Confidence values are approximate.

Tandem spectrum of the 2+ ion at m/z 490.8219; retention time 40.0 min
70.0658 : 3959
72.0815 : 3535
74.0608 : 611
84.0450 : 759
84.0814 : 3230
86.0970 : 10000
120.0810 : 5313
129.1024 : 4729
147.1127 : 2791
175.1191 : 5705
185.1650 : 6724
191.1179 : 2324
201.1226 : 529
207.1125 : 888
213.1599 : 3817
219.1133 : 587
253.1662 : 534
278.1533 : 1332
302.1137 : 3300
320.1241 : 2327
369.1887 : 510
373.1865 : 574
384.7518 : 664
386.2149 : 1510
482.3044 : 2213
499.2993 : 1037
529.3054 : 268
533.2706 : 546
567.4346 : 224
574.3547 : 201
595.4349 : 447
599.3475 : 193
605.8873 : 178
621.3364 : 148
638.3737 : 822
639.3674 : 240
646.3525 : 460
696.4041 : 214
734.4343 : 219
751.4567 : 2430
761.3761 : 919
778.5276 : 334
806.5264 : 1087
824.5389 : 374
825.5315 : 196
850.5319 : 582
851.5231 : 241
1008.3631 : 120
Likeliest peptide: LVLRIPNR
Confidence: good
Also possible: -
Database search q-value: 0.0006 | Precursor neutral mass: 979.629 Da | Order not shown by the fragments: L1-V2, L3-R4, P6-N7
Fragment annotation: y1 = 175.1191, y3 = 386.2149, y4 = 499.2993, b2 = 213.1599, b5 = 595.4349, b7 = 806.5264, y3-NH3 = 369.1887, y5-NH3 = 638.3737, y6-NH3 = 751.4567, y7-NH3 = 850.5319, a2 = 185.1650, a5 = 567.4346, a7 = 778.5276, prec-NH3^2 = 482.3044, Imm-P = 70.0658, Imm-V = 72.0815, Imm-L/I = 86.0970

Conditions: Species: Mus musculus. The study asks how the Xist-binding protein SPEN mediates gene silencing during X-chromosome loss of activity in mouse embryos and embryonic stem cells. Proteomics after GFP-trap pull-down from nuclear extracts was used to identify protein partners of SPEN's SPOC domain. Recorded for this sample: material: nuclear extract; extract: GFP-trap immunoprecipitate. Digestion was done with trypsin. The instrument was Q Exactive HF-X, and the fragmentation method was HCD.